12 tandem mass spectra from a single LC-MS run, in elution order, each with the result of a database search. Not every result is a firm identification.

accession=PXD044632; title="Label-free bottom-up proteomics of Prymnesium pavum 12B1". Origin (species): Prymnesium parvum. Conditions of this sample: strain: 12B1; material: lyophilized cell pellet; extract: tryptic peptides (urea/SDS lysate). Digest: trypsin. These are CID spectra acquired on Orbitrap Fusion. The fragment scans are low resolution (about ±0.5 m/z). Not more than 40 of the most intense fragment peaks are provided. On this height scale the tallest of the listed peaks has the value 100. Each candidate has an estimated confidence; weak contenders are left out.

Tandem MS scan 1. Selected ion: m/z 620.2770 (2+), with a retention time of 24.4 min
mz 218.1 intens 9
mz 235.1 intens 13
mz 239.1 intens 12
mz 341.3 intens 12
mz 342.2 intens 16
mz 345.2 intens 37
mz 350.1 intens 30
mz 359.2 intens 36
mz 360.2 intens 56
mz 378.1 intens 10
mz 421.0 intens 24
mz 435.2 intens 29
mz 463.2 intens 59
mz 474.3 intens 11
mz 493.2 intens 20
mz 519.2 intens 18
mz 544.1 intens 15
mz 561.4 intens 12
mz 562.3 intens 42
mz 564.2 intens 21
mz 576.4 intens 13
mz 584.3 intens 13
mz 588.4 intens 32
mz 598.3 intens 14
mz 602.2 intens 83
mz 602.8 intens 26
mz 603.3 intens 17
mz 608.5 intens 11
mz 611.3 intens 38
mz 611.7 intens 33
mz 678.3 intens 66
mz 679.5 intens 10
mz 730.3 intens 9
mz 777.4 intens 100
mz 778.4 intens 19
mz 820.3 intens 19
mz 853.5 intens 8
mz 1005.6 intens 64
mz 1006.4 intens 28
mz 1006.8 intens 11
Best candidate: SM[Oxidation]DIVNADGSSK, very strong, 99%
Theoretical neutral mass: 1238.5449 Da
Organism: Prymnesium parvum
Order taken from the database: S1-M2, G9-K12
Peak annotations: 218.1 is b2-NH3, 235.1 is b2, 350.1 is b3, 360.2 is y4-H2O, 378.1 is y4, 435.2 is a4, 463.2 is b4, 493.2 is y5, 562.3 is b5, 564.2 is y6, 611.3 is precursor-H2O^2, 678.3 is y7, 679.5 is y7 M+1, 730.3 is b7-NH3, 777.4 is y8, 778.4 is y8 M+1, 1005.6 is y10

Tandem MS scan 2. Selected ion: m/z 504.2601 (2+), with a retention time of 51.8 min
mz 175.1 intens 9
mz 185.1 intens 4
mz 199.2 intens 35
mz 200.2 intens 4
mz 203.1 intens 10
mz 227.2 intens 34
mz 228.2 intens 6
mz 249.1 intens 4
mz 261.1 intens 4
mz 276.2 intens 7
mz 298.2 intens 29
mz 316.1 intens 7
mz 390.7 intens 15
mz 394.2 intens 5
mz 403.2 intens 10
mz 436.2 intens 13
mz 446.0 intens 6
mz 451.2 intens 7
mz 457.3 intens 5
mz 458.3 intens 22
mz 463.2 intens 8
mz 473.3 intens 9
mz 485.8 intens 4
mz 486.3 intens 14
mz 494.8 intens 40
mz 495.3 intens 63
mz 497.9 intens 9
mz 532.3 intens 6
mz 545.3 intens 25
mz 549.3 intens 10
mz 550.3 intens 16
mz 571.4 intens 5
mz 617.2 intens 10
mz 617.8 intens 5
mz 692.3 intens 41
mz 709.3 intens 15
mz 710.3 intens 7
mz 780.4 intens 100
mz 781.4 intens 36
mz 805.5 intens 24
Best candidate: LIAC[Carbamidomethyl]LC[Carbamidomethyl]TR isolated at M+1, strong, 95%
Theoretical neutral mass: 1005.5100 Da
Organism: Prymnesium parvum
Order taken from the database: none
Peak annotations: 175.1 is y1, 199.2 is a2, 227.2 is b2, 276.2 is y2, 298.2 is b3, 390.7 is y6^2, 436.2 is y3, 458.3 is b4, 494.8 is precursor-H2O^2, 532.3 is y4-NH3, 549.3 is y4, 571.4 is b5, 692.3 is y5-NH3, 709.3 is y5, 710.3 is y5 M+1, 780.4 is y6, 781.4 is y6 M+1

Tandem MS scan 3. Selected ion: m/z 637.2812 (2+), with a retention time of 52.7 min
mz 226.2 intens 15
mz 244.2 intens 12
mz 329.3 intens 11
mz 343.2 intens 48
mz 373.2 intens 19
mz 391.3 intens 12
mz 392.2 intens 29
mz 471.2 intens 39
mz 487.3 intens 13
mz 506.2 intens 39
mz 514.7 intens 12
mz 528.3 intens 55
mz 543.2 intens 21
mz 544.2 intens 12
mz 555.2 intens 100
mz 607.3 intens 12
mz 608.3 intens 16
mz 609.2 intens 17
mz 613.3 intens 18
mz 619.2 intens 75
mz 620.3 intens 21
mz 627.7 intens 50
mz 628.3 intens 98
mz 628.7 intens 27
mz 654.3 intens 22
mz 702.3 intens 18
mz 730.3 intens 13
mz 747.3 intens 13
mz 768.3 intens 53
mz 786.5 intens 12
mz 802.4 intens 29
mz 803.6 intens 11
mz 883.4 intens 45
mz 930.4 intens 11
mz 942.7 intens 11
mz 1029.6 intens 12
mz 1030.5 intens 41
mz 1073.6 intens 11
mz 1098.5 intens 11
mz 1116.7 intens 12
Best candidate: [Formyl]-SKFDNVYGC[Carbamidomethyl]R, strong, 85% or other, very weak, 15%
Theoretical neutral mass: 1272.5557 Da
Order taken from the database: S1-K2, G8-R10
Peak annotations: 226.2 is b2-H2O, 244.2 is b2, 373.2 is b3-H2O, 391.3 is b3, 392.2 is y3, 506.2 is b4, 555.2 is y4, 628.3 is precursor-H2O^2, 654.3 is y5, 702.3 is b6-NH3, 768.3 is y6, 883.4 is y7, 1030.5 is y8

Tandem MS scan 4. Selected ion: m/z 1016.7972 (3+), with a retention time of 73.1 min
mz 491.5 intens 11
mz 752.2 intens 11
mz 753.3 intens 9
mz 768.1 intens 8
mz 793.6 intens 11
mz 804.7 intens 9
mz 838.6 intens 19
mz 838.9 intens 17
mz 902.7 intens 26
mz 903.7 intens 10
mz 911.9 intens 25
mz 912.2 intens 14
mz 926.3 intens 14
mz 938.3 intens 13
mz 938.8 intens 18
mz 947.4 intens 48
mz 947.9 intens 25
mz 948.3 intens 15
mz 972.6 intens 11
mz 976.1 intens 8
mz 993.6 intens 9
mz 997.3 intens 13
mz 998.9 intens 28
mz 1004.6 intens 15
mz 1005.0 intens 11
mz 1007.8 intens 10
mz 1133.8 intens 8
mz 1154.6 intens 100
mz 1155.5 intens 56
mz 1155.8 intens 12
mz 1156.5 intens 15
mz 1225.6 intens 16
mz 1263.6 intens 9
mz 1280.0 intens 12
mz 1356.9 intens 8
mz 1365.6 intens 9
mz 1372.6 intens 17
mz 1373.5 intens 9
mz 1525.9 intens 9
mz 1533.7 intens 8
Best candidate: AQLYTQHQYEVTAAAM[Oxidation]APSGC[Carbamidomethyl]YVATGDK isolated at M+1, strong, 90%
Theoretical neutral mass: 3046.3801 Da
Organism: Prymnesium parvum
Order taken from the database: A1-T12, P18-T25, G26-K28
Peak annotations: 793.6 is y16^2, 838.6 is b15^2, 911.9 is b16^2, 938.8 is b17-H2O^2, 947.4 is b17^2, 1154.6 is y11, 1155.5 is y11 M+1, 1225.6 is y12, 1365.6 is b25^2, 1372.6 is y13, 1373.5 is y13 M+1, 1533.7 is b13

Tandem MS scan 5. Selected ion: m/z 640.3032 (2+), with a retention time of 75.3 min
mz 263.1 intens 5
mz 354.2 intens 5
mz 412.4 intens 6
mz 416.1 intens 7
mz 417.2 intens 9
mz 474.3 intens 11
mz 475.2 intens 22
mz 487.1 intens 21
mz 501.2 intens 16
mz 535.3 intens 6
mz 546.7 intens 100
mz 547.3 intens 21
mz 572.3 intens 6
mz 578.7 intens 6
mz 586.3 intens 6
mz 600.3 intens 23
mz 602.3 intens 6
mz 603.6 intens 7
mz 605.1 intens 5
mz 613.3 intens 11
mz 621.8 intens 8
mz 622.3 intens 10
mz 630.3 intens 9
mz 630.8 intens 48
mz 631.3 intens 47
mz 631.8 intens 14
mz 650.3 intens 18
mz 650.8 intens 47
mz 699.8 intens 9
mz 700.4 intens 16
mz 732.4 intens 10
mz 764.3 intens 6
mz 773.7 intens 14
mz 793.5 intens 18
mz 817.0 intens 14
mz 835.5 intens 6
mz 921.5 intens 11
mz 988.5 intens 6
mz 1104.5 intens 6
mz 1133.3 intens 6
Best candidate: [Formyl]-GLC[Carbamidomethyl]GAYNANAIK, strong, 90%
Theoretical neutral mass: 1278.6027 Da
Organism: Prymnesium parvum
Order taken from the database: G1-C3, N9-I11
Peak annotations: 416.1 is b4, 487.1 is b5, 613.3 is y6-NH3, 622.3 is a6, 630.3 is y6, 631.3 is precursor-H2O^2, 650.3 is b6, 764.3 is b7, 793.5 is y7, 835.5 is b8, 921.5 is y9, 1133.3 is b11

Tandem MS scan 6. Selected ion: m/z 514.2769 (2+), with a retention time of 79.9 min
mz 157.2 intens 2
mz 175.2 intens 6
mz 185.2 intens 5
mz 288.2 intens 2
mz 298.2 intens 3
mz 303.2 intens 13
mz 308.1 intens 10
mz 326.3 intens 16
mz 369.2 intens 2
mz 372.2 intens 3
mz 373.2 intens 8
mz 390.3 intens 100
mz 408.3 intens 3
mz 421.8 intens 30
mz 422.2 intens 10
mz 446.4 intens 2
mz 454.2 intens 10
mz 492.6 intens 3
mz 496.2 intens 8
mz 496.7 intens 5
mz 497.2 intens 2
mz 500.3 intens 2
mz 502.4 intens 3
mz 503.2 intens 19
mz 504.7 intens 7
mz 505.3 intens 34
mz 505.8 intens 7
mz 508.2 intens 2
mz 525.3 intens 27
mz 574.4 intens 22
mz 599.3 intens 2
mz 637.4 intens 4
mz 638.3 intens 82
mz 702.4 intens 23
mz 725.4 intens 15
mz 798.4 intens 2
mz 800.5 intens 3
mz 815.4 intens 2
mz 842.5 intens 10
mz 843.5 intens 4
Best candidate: [Formyl]-PSLQALSQR, strong, 85% or other, very weak, 15%
Theoretical neutral mass: 1026.5458 Da
Organism: Prymnesium parvum
Order taken from the database: P1-S2
Peak annotations: 157.2 is y1-H2O, 175.2 is y1, 185.2 is a2, 298.2 is a3, 303.2 is y2, 308.1 is b3-H2O, 326.3 is b3, 372.2 is y3-H2O, 373.2 is y3-NH3, 390.3 is y3, 408.3 is y7^2, 454.2 is b4, 503.2 is y4, 505.3 is precursor-H2O^2, 525.3 is b5, 574.4 is y5, 638.3 is b6, 702.4 is y6, 725.4 is b7, 798.4 is y7-NH3, 815.4 is y7

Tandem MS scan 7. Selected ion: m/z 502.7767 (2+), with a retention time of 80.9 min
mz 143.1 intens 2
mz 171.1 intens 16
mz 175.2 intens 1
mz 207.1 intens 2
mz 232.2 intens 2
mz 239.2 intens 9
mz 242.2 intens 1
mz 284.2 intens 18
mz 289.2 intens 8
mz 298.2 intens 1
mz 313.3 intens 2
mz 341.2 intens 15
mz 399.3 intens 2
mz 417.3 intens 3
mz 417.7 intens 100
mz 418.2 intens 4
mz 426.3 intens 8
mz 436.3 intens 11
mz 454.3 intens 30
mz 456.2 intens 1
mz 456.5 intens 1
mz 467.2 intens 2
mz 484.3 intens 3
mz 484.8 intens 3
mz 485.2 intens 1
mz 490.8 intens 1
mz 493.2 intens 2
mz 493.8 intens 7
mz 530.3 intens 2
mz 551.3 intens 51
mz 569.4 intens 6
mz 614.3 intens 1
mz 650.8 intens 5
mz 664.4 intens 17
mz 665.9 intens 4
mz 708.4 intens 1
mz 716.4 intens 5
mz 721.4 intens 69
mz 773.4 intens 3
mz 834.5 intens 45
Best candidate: AVIGIDFGGR, very strong, 99%
Theoretical neutral mass: 1003.5451 Da
Organism: Prymnesium parvum
Order taken from the database: A1-V2
Peak annotations: 143.1 is a2, 171.1 is b2, 175.2 is y1, 232.2 is y2, 284.2 is b3, 289.2 is y3, 313.3 is a4, 341.2 is b4, 417.7 is y8^2, 426.3 is a5, 436.3 is y4, 454.3 is b5, 493.8 is precursor-H2O^2, 551.3 is y5, 569.4 is b6, 664.4 is y6, 716.4 is b7, 721.4 is y7, 773.4 is b8, 834.5 is y8

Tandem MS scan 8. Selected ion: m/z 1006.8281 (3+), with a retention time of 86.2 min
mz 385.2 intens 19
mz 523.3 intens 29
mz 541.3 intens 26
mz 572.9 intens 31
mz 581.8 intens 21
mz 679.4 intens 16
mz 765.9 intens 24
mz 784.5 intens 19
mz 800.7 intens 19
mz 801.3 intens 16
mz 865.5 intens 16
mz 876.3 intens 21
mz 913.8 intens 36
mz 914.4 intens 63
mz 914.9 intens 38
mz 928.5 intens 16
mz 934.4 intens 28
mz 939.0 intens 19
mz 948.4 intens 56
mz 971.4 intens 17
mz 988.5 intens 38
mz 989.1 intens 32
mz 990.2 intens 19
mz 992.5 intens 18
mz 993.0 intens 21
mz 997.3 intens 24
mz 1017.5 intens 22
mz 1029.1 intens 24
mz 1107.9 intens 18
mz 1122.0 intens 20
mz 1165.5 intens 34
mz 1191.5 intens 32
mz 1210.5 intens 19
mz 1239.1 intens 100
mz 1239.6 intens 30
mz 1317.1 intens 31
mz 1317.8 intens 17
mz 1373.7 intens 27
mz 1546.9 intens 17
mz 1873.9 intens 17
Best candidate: SSPLGVFSSVDDPEPETEPPPPSRPAVAR isolated at M+1, strong, 90%
Theoretical neutral mass: 3016.4778 Da
Organism: Prymnesium parvum
Order taken from the database: G5-V6, S9-V10, P15-E18, P19-R29
Peak annotations: 385.2 is b4, 523.3 is b6-H2O, 541.3 is b6, 572.9 is y11^2, 800.7 is y15^2, 865.5 is y16^2, 914.4 is y17^2, 928.5 is b18-H2O^2, 948.4 is y27^3, 971.4 is y18^2, 1029.1 is y19^2, 1122.0 is y21^2, 1165.5 is y22^2, 1191.5 is b12, 1239.1 is y23^2, 1317.1 is y25^2, 1373.7 is y26^2, 1873.9 is b18

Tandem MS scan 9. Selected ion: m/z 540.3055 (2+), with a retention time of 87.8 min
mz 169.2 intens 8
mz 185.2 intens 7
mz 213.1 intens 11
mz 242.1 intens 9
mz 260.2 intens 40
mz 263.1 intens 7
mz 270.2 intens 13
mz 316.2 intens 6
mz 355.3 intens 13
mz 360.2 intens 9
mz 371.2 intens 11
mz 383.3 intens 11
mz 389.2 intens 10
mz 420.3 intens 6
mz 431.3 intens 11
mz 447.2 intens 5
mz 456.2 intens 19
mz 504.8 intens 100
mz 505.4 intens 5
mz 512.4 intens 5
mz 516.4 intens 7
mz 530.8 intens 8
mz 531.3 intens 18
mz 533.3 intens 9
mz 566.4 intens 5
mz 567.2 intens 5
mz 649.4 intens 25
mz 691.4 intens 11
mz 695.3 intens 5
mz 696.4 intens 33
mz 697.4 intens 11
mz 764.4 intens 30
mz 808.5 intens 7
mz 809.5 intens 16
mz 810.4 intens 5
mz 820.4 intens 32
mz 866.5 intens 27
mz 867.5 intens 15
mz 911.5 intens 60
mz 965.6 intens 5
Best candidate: LVGLYLMNR isolated at M+1, very strong, 99%
Theoretical neutral mass: 1077.6005 Da
Organism: Prymnesium parvum
Order taken from the database: M7-R9
Peak annotations: 185.2 is a2, 213.1 is b2, 242.1 is a3, 270.2 is b3, 383.3 is b4, 420.3 is y3, 516.4 is y4-NH3, 530.8 is precursor-H2O^2, 533.3 is y4, 696.4 is y5, 697.4 is y5 M+1, 809.5 is y6, 810.4 is y6 M+1, 866.5 is y7, 867.5 is y7 M+1, 965.6 is y8

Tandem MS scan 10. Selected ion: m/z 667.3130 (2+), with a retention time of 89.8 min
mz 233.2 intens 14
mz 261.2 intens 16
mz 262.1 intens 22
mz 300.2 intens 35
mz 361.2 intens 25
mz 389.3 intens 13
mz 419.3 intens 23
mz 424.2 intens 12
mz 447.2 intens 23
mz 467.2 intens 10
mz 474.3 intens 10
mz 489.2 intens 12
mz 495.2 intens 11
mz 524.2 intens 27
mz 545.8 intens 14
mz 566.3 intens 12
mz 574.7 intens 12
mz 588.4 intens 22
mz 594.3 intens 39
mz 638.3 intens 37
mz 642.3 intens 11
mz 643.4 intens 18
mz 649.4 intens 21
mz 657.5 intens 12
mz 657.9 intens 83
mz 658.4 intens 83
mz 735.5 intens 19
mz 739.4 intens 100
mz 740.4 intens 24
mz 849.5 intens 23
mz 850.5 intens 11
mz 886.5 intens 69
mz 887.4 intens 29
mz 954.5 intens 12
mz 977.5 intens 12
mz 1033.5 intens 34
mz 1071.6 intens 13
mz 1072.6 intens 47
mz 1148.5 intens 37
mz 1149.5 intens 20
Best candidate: ALDFFTNGYER isolated at M+1, very strong, 99%
Theoretical neutral mass: 1331.6146 Da
Organism: Prymnesium parvum
Order taken from the database: A1-L2, Y9-R11
Peak annotations: 300.2 is b3, 361.2 is y6-H2O^2, 419.3 is a4, 447.2 is b4, 467.2 is y3, 524.2 is y4, 574.7 is y9^2, 594.3 is b5, 638.3 is y5, 657.9 is precursor-H2O^2, 739.4 is y6, 740.4 is y6 M+1, 849.5 is b8-NH3, 850.5 is b8-NH3 M+1, 886.5 is y7, 887.4 is y7 M+1, 1033.5 is y8, 1148.5 is y9, 1149.5 is y9 M+1

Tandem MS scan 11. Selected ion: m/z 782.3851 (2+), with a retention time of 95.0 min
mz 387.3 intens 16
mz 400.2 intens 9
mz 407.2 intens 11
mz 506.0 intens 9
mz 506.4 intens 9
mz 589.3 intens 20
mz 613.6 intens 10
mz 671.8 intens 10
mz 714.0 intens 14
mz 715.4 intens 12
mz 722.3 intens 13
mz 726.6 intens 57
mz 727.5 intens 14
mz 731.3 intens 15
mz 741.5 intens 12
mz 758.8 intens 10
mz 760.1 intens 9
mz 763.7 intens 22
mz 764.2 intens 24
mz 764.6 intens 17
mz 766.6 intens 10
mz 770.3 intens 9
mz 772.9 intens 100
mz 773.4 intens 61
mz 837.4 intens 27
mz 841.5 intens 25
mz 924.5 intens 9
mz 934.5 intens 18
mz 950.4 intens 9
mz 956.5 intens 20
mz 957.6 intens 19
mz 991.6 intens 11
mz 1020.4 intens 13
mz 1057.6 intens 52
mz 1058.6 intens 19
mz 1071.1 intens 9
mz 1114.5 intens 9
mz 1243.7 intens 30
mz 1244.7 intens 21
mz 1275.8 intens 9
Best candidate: YGVGETDDPLEVLR isolated at M+1, very strong, 99%
Theoretical neutral mass: 1561.7624 Da
Organism: Prymnesium parvum
Order taken from the database: Y1-G2, G4-E5, L10-E11, L13-R14
Peak annotations: 387.3 is y3, 506.4 is b5, 589.3 is b6-H2O, 671.8 is y12^2, 722.3 is b7, 726.6 is y6, 727.5 is y6 M+1, 772.9 is precursor-H2O^2, 837.4 is b8, 841.5 is y7, 934.5 is b9, 956.5 is y8, 1057.6 is y9, 1058.6 is y9 M+1, 1243.7 is y11, 1244.7 is y11 M+1, 1275.8 is b12

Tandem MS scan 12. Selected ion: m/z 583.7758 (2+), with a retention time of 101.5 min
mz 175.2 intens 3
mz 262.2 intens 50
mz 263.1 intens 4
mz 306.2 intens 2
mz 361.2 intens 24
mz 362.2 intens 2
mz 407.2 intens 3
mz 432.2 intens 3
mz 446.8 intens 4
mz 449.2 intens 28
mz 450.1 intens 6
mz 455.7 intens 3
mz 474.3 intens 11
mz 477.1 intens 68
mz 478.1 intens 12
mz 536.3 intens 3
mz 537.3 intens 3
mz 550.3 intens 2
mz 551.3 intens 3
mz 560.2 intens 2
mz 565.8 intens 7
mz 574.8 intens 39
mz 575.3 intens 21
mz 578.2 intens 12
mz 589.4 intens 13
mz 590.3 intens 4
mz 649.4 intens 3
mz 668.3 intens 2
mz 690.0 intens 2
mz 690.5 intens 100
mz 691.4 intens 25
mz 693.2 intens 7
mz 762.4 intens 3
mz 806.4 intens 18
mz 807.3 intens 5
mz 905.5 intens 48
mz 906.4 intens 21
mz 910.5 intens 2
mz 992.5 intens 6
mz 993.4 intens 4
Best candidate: C[Pyro-carbamidomethyl]IGYTDLVSR, moderate, 75% or other, very weak, 25%
Peak annotations: 175.2 is y1, 262.2 is y2, 361.2 is y3, 362.2 is y3 M+1, 446.8 is y8-H2O^2, 449.2 is a4, 455.7 is y8^2, 474.3 is y4, 477.1 is b4, 478.1 is b4 M+1, 550.3 is a5, 560.2 is b5-H2O, 574.8 is precursor-H2O^2, 578.2 is b5, 589.4 is y5, 590.3 is y5 M+1, 690.5 is y6, 691.4 is y6 M+1, 693.2 is b6, 806.4 is b7, 807.3 is b7 M+1, 905.5 is b8, 906.4 is b8 M+1, 910.5 is y8, 992.5 is b9, 993.4 is b9 M+1